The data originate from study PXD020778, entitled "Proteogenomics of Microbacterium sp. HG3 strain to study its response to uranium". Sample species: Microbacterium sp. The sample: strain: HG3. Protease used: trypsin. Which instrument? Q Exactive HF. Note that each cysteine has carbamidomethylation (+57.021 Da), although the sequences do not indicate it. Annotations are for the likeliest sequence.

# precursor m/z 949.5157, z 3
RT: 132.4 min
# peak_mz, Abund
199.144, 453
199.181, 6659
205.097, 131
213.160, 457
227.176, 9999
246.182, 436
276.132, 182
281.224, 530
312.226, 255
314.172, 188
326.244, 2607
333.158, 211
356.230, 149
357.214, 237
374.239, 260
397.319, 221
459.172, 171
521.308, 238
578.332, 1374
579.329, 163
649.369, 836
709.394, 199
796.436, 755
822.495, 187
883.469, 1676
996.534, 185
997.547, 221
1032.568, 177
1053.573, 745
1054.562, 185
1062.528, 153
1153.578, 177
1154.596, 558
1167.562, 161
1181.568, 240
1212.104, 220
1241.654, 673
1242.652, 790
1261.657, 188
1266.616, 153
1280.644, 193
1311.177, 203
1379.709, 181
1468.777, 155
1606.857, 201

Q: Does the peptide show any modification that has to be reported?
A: No, nothing to report.

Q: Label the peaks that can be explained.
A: b2+ = 227.176, a2+ = 199.181, b3+ = 326.244, y8+ = 883.469, y5+ = 578.332, y6+ = 649.369, y12+ iso1 = 1242.652, y7+ = 796.436, y10+ = 1053.573, y12+ = 1241.654, internal LV = 213.160, internal VV = 199.144, y2+ = 246.182, y3+ = 374.239, internal LVV = 312.226, y4+ = 521.308, y3-NH3+ = 357.214, internal GFQ = 333.158, internal VVD = 314.172, internal FQ = 276.132, b12+ = 1379.709, internal VDDE = 459.172, y3-H2O+ = 356.230, internal GF = 205.097

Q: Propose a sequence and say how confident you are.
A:
  ILVVDDEPNIRDLLSTGLSFAGFQVK [0.99]

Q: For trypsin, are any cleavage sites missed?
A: 1, after R11.

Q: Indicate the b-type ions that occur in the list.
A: b2, b3 and b12.

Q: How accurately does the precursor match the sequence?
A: Compared with the calculated m/z (949.5148), the error amounts to +1.0 ppm.

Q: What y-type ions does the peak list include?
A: y2, y3, y4, y5, y6, y7, y8, y10 and y12.